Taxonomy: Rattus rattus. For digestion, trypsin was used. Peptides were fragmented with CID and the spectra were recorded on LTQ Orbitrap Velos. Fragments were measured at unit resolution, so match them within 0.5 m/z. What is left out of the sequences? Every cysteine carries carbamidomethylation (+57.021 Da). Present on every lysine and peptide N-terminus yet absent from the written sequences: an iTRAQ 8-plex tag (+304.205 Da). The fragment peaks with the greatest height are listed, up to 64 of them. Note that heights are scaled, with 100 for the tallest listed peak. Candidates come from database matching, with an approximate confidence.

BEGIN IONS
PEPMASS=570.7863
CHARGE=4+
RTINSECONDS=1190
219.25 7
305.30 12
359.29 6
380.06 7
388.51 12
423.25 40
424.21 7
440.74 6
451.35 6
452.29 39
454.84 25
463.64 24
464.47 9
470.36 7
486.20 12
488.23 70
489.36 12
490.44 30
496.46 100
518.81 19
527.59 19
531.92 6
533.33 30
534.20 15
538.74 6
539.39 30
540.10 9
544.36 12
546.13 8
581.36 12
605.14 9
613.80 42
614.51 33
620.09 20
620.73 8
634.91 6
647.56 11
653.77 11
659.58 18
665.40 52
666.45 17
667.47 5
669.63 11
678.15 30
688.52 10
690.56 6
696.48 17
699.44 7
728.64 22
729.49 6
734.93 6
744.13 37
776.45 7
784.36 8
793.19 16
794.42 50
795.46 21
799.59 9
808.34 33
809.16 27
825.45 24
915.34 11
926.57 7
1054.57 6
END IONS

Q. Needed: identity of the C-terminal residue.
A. Arginine (R).

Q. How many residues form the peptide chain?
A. 13 residues.

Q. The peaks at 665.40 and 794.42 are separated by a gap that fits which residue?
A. The difference is 129.02, which corresponds to glutamate (E), residue mass 129.04.

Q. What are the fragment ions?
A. {"y3": 423.25, "b1": 452.29, "y9+++": 486.20, "b6-H2O++": 518.81, "b2": 581.36, "y7++": 613.80, "y5": 665.40, "y5 M+1": 666.45, "y8++": 678.15, "b3": 696.48, "y9++": 728.64, "b7-H2O++": 734.93, "b7++": 744.13, "y6-H2O": 776.45, "y10++": 793.19, "y6": 794.42, "y6 M+1": 795.46, "b8-H2O++": 799.59, "b8++": 808.34, "b4": 825.45, "y12++": 915.34, "b5": 926.57, "b6": 1054.57}

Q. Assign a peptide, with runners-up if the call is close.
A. M[Oxidation]EDETQKELETM[Oxidation]R
Probability: 0.99
Other possibilities: none found

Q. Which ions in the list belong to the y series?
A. y3, y5, y6, y7, y8, y9, y10 and y12.